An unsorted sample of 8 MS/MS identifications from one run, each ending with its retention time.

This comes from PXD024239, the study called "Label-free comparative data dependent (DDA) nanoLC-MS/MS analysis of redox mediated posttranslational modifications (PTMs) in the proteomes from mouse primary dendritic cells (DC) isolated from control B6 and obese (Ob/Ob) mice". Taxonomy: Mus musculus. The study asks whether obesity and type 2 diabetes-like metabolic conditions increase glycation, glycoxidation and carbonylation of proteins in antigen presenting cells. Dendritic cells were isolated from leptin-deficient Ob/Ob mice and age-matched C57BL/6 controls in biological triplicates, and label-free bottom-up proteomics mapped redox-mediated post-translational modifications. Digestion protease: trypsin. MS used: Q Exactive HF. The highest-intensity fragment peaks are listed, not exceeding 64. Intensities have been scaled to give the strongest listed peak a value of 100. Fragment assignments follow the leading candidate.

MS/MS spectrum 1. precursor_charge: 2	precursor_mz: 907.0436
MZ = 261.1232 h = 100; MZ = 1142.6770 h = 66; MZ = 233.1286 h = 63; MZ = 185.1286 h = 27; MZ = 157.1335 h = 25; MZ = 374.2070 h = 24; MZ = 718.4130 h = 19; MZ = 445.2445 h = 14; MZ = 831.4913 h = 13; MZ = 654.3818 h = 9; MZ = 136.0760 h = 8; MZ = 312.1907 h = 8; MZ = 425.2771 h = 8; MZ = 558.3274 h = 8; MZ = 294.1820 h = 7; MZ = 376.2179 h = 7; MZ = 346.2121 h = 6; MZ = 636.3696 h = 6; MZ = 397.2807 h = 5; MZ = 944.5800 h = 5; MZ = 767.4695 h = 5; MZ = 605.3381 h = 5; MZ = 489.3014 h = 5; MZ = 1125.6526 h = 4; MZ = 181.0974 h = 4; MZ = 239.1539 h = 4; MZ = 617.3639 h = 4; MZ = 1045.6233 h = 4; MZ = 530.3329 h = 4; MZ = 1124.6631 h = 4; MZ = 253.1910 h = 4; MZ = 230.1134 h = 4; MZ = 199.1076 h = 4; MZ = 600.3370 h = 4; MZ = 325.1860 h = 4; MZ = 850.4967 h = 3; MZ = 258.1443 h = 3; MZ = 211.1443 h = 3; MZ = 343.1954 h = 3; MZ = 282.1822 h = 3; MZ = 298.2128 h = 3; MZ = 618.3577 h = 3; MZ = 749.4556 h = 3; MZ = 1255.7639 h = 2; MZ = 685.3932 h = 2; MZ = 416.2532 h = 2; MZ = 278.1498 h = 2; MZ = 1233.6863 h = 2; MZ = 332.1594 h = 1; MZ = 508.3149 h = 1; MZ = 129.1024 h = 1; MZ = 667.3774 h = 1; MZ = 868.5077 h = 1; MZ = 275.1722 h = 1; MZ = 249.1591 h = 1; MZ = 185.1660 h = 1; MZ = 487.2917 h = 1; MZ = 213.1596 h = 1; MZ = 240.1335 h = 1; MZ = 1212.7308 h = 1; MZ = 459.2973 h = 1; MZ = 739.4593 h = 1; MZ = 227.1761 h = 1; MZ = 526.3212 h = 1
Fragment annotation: 275.1722 = y2, 376.2179 = y3, 489.3014 = y4, 617.3639 = y5, 718.4130 = y6, 831.4913 = y7, 944.5800 = y8, 1045.6233 = y9, 1142.6770 = y10, 1255.7639 = y11, 185.1286 = b2, 298.2128 = b3, 558.3274 = b5, 129.1024 = y1-H2O, 258.1443 = y2-NH3, 600.3370 = y5-NH3, 1124.6631 = y10-H2O, 1125.6526 = y10-NH3, 157.1335 = a2, 530.3329 = a5, 294.1820 = internal IPT-H2O, 312.1907 = internal IPT, 325.1860 = internal ITQ-H2O, 343.1954 = internal ITQ, 374.2070 = internal IPY, 425.2771 = internal IPTL, 487.2917 = internal IIPY, 526.3212 = internal PTLIT, 654.3818 = internal PTLITQ, 685.3932 = internal PYIPTL, 136.0760 = imm Y
Sequence: AIIPYIPTLITQLTQK
Probability correct: 0.99
Recorded at 82.3 min

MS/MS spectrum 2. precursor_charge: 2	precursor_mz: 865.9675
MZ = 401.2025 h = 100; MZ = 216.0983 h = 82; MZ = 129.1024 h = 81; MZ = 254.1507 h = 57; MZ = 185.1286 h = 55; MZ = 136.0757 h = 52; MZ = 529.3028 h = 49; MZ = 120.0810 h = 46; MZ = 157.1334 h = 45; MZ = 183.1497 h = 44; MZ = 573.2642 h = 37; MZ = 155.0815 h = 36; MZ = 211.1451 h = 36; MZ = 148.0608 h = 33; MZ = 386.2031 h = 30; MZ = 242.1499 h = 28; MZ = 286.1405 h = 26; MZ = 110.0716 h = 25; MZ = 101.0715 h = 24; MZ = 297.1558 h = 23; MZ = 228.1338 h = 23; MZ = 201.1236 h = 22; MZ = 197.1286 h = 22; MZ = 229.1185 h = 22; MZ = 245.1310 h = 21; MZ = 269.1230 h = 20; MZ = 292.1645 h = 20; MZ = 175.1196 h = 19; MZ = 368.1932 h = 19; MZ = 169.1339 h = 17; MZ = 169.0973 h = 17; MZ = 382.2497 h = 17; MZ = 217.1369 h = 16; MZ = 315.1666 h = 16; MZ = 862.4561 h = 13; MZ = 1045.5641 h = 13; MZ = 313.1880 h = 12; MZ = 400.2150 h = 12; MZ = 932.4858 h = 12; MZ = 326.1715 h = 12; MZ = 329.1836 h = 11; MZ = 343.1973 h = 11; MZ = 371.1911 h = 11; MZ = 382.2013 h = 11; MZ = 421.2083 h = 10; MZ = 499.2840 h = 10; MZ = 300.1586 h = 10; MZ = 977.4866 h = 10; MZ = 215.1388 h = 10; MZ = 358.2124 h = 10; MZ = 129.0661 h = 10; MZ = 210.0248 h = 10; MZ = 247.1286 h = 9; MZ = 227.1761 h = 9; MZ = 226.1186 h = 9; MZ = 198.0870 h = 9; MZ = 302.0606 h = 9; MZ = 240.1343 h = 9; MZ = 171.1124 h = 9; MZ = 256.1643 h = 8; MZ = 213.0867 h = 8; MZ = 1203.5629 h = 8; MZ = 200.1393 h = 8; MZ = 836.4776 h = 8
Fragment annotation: 148.0608 = y1, 247.1286 = y2, 401.2025 = y4, 529.3028 = y5, 862.4561 = y8, 977.4866 = y9, 185.1286 = b2, 400.2150 = b4, 499.2840 = b5, 229.1185 = y2-H2O, 286.1405 = y3-H2O, 254.1507 = b3-H2O, 382.2013 = b4-H2O, 157.1334 = a2, 242.1499 = internal VAA, 256.1643 = internal AAL, 297.1558 = internal SQV-H2O, 315.1666 = internal SQV, 371.1911 = internal AALD, 386.2031 = internal ASQV, 101.0715 = imm Q, 136.0757 = imm Y
Sequence: IASQVAALDLGYKPGVE
Probability correct: 0.99
Recorded at 50.9 min

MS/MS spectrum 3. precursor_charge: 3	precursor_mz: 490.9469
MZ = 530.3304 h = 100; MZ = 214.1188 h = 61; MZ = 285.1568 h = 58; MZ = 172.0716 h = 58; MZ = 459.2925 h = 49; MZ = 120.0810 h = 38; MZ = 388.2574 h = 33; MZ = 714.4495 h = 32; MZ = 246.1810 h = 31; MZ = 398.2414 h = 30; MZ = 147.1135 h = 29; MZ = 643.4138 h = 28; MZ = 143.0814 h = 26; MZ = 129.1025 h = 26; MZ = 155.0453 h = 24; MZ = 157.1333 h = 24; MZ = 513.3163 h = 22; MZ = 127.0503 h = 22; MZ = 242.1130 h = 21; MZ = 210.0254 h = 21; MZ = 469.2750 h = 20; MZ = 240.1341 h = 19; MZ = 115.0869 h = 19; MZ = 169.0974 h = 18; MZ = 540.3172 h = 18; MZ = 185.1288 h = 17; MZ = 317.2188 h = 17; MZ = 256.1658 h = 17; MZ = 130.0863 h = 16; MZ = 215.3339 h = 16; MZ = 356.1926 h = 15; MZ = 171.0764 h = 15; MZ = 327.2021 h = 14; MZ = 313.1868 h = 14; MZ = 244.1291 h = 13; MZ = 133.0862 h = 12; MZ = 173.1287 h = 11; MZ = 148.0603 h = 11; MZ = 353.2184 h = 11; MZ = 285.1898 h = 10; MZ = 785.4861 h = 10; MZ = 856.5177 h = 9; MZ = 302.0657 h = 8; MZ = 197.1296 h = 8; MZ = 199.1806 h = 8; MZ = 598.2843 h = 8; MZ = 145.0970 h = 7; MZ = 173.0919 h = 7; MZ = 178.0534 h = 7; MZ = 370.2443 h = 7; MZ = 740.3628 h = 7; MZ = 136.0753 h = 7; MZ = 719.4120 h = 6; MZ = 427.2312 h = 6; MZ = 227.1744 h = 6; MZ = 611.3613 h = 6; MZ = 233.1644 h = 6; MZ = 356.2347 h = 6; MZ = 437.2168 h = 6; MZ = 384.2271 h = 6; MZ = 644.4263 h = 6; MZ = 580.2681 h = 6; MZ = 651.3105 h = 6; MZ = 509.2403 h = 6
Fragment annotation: 147.1135 = y1, 246.1810 = y2, 317.2188 = y3, 388.2574 = y4, 459.2925 = y5, 530.3304 = y6, 643.4138 = y7, 714.4495 = y8, 785.4861 = y9, 856.5177 = y10, 172.0716 = b2, 285.1568 = b3, 129.1025 = y1-H2O, 130.0863 = y1-NH3, 370.2443 = y4-H2O, 155.0453 = b2-NH3, 598.2843 = b7-NH3, 740.3628 = b9-NH3, 115.0869 = internal AA-CO, 143.0814 = internal AA, 145.0970 = internal TA-CO, 157.1333 = internal AL-CO, 173.0919 = internal TA, 185.1288 = internal AL, 214.1188 = internal AAA, 244.1291 = internal TAA, 256.1658 = internal AAL, 313.1868 = internal AAAV, 327.2021 = internal AAAL
Sequence: GNLSTAAAAALAAAAVK
Probability correct: 0.99
Recorded at 58.8 min

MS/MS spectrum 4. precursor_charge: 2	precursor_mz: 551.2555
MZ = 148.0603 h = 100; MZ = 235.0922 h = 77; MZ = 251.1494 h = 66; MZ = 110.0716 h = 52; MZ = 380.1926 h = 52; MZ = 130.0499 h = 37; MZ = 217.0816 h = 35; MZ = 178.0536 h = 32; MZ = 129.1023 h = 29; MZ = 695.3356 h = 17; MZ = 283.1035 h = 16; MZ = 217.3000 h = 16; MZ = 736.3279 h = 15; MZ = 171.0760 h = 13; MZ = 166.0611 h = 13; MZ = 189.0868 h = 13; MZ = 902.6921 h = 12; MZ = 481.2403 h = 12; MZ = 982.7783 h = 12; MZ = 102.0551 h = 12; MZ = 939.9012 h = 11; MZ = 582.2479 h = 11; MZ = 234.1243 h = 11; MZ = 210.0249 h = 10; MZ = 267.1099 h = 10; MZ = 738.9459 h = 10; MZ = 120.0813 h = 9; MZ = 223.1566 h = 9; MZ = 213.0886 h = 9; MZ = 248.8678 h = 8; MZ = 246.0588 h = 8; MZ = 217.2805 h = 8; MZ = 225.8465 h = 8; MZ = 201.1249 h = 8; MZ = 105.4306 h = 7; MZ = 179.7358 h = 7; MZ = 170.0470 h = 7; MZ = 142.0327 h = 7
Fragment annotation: 148.0603 = y1, 235.0922 = y2, 251.1494 = b2, 380.1926 = b3, 481.2403 = b4, 695.3356 = b6, 130.0499 = y1-H2O, 217.0816 = y2-H2O, 223.1566 = a2, 171.0760 = internal TS-H2O, 189.0868 = internal TS, 201.1249 = internal TV, 267.1099 = internal HE, 102.0551 = imm E, 110.0716 = imm H
Sequence: LHETVDATSE
Probability correct: 0.99
Recorded at 17.1 min

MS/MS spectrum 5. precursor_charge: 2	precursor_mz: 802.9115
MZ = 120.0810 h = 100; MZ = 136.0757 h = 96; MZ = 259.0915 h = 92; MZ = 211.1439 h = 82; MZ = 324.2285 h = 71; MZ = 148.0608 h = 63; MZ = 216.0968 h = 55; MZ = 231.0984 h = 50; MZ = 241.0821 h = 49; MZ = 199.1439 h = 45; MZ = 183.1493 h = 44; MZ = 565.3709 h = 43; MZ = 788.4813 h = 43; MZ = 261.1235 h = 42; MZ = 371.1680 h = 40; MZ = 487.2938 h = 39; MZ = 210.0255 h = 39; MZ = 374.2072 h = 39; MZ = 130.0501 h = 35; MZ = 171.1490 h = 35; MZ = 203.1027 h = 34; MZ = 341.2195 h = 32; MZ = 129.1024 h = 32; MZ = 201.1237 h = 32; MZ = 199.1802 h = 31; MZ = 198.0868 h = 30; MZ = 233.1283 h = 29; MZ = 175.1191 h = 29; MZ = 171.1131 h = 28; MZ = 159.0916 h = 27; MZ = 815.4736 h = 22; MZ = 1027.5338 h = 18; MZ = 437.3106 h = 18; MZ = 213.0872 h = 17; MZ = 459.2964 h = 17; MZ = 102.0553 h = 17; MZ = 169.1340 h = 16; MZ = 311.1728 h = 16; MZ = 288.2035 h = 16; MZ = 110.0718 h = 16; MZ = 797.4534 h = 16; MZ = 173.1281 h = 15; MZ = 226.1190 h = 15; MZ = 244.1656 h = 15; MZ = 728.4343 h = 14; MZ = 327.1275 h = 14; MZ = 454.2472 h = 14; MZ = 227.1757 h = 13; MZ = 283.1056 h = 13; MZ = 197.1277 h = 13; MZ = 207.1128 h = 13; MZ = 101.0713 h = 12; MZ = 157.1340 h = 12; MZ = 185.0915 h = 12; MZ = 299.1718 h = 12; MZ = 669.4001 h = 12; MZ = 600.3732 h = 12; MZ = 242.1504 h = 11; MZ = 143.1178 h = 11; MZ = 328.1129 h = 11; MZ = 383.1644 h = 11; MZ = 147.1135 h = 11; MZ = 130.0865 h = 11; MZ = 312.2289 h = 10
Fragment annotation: 148.0608 = y1, 261.1235 = b2, 374.2072 = b3, 487.2938 = b4, 600.3732 = b5, 728.4343 = b6, 815.4736 = b7, 130.0501 = y1-H2O, 259.0915 = y2-H2O, 797.4534 = b7-H2O, 233.1283 = a2, 459.2964 = a4, 299.1718 = internal IGQ, 324.2285 = internal PLL, 437.3106 = internal PLLL, 565.3709 = internal PLLLQ, 101.0713 = imm Q, 102.0553 = imm E, 136.0757 = imm Y
Sequence: YPLLLQSIGQNTEE
Probability correct: 0.99
Recorded at 62.8 min

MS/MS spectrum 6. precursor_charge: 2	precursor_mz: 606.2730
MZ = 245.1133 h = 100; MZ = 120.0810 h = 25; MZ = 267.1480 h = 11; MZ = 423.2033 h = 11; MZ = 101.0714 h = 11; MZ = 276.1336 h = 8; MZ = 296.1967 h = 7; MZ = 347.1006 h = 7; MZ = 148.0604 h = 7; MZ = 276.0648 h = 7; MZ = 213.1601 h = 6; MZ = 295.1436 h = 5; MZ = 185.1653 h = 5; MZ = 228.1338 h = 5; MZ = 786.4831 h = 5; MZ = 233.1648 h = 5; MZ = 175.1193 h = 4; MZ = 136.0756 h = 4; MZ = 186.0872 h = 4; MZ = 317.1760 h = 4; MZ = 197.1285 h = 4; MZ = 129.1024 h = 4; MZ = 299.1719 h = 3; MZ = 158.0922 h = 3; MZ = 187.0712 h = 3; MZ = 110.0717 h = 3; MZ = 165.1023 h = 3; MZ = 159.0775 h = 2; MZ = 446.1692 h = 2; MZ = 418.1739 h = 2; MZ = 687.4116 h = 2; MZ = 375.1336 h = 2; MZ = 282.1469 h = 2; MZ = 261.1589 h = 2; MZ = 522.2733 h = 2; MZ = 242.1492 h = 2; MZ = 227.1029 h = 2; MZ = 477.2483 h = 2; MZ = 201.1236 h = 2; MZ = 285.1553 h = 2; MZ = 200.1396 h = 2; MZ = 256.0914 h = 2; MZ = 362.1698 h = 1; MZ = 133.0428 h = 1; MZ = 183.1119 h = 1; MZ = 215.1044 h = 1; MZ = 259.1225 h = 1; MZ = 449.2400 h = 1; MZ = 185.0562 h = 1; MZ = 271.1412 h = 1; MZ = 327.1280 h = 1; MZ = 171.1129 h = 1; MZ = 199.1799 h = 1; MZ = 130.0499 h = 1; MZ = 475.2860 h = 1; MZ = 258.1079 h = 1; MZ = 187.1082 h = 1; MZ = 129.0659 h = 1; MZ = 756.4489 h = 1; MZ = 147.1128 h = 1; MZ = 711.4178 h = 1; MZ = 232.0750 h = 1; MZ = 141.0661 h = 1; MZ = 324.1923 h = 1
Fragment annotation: 148.0604 = y1, 245.1133 = y2, 295.1436 = b2, 423.2033 = b3, 522.2733 = b4, 130.0499 = y1-H2O, 227.1029 = y2-H2O, 267.1480 = a2, 171.1129 = internal VA, 187.1082 = internal DV-CO, 197.1285 = internal VP, 200.1396 = internal QV-CO, 215.1044 = internal DV, 228.1338 = internal QV, 232.0750 = internal AC[+57.0215], 276.0648 = internal C[+57.0215]D, 276.1336 = internal FQ, 299.1719 = internal QVA, 347.1006 = internal AC[+57.0215]D, 375.1336 = internal C[+57.0215]DV, 446.1692 = internal VAC[+57.0215]D, 101.0714 = imm Q, 120.0810 = imm F, 133.0428 = imm C(cam)
Sequence: FFQVAC[+57.0215]DVPE
Probability correct: 0.98
Recorded at 51.2 min

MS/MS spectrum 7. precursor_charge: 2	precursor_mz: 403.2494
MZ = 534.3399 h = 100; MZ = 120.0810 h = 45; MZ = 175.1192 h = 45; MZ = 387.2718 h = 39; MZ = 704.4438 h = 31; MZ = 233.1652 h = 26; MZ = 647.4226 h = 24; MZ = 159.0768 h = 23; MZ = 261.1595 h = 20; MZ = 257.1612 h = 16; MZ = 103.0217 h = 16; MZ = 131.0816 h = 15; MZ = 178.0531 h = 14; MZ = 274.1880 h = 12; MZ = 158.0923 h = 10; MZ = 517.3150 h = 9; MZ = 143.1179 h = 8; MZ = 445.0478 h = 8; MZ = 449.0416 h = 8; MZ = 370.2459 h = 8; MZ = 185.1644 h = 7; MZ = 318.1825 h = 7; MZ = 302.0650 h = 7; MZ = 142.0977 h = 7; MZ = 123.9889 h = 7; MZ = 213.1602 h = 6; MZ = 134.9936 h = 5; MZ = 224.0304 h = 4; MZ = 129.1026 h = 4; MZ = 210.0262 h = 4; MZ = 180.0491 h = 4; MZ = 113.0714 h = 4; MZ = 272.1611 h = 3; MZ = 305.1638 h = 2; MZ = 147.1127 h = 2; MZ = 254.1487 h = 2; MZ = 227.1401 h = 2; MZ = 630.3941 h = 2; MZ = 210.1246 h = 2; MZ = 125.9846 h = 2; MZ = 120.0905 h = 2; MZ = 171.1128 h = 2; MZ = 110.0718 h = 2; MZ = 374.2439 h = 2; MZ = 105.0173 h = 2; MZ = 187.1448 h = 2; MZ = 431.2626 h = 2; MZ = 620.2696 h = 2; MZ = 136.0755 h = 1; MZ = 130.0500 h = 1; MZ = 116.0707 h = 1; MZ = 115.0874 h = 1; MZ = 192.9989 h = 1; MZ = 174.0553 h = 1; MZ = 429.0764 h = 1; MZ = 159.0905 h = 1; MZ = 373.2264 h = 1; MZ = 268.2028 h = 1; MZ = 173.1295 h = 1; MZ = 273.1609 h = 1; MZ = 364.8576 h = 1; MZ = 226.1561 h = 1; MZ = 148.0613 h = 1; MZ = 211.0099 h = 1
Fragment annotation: 175.1192 = y1, 274.1880 = y2, 387.2718 = y3, 534.3399 = y4, 647.4226 = y5, 704.4438 = y6, 159.0768 = b2, 272.1611 = b3, 158.0923 = y1-NH3, 257.1612 = y2-NH3, 370.2459 = y3-NH3, 517.3150 = y4-NH3, 630.3941 = y5-NH3, 254.1487 = b3-H2O, 131.0816 = a2, 143.1179 = internal GL-CO, 171.1128 = internal GL, 185.1644 = internal LV-CO, 213.1602 = internal LV, 233.1652 = internal LF-CO, 261.1595 = internal LF, 318.1825 = internal GLF, 374.2439 = internal LFL, 431.2626 = internal GLFL, 120.0810 = imm F
Sequence: TGLFLVR
Probability correct: 0.99
Recorded at 45.9 min

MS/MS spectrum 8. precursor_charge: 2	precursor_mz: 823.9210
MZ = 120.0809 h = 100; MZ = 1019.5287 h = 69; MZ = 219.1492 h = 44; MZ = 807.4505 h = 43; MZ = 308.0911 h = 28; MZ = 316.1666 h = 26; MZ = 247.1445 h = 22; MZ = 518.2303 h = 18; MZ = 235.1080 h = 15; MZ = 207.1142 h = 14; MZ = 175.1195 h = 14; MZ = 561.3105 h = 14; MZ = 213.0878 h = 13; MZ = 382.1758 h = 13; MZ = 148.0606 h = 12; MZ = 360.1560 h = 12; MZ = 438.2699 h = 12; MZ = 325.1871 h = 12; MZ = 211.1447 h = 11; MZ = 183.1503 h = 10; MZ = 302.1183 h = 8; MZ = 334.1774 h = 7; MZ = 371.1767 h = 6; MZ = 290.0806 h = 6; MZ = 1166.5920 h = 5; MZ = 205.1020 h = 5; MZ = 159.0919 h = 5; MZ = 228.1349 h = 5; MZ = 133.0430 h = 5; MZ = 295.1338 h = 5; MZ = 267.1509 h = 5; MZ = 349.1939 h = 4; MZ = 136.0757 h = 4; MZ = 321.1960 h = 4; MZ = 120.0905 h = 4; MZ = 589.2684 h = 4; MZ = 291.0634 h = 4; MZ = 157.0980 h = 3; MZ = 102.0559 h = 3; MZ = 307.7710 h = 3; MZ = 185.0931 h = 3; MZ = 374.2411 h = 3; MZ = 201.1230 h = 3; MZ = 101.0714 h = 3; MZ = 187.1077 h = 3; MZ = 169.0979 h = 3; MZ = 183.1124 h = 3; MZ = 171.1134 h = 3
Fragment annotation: 175.1195 = y1, 561.3105 = y4, 807.4505 = y6, 1019.5287 = y8, 1166.5920 = y9, 247.1445 = b2, 334.1774 = b3, 316.1666 = b3-H2O, 219.1492 = a2, 169.0979 = internal VS-H2O, 183.1124 = internal TV-H2O, 185.0931 = internal PD-CO, 187.1077 = internal VS, 201.1230 = internal TV, 207.1142 = internal SF-CO, 213.0878 = internal PD, 235.1080 = internal SF, 360.1560 = internal FPD, 382.1758 = internal SFF, 120.0809 = imm F, 159.0919 = imm W
Sequence: FVSFFPDFVWTVR
Probability correct: 0.99
Recorded at 82.8 min